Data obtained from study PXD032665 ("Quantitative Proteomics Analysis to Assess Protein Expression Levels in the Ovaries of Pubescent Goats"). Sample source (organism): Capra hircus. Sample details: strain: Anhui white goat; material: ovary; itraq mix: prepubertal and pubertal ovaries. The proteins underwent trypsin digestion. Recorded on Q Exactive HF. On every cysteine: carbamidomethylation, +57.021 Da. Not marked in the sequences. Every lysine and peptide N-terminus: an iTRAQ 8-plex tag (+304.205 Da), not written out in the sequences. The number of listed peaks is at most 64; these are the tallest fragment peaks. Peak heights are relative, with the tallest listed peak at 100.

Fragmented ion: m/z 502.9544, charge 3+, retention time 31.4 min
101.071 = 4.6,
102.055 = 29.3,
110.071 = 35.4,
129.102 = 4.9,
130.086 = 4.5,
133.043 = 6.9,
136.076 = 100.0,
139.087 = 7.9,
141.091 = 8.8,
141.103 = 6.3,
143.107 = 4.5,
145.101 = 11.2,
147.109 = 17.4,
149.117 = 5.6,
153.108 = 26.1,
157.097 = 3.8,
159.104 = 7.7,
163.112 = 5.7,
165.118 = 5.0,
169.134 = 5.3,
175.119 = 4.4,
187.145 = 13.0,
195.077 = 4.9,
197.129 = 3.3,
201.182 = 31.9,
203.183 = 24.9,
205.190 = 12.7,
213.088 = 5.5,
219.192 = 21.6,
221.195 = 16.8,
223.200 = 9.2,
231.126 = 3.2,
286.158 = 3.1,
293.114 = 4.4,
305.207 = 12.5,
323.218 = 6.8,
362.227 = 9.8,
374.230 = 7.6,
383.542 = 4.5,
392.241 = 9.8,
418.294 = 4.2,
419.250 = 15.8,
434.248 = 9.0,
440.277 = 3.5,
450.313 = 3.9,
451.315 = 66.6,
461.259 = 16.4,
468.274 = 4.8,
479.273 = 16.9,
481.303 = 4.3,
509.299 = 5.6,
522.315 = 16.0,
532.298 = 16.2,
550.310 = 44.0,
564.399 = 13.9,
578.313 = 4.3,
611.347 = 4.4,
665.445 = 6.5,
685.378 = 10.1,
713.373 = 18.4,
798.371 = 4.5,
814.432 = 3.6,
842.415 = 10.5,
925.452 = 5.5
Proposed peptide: SSAYETLK [firm, 99%]
Mods: only the fixed ones
Calculated mass: 1505.8551 Da
Precursor error: -9.1 ppm
Intensity explained: 47%
Protein match: All-trans-retinol 13,14-reductase (RETSAT, A0A452DUL4)
Species: Capra hircus
Residues whose order the peaks leave open: none
Peak labels:
102.06  Imm-E
136.08  Imm-Y
293.11  internal YE
392.24  b_1
451.32  y_1
461.26  b_2-H2O
479.27  b_2
522.32  a_3
532.30  b_3-H2O
550.31  b_3
564.40  y_2
665.45  y_3
685.38  a_4
713.37  b_4
842.42  b_5
925.45  b_6-H2O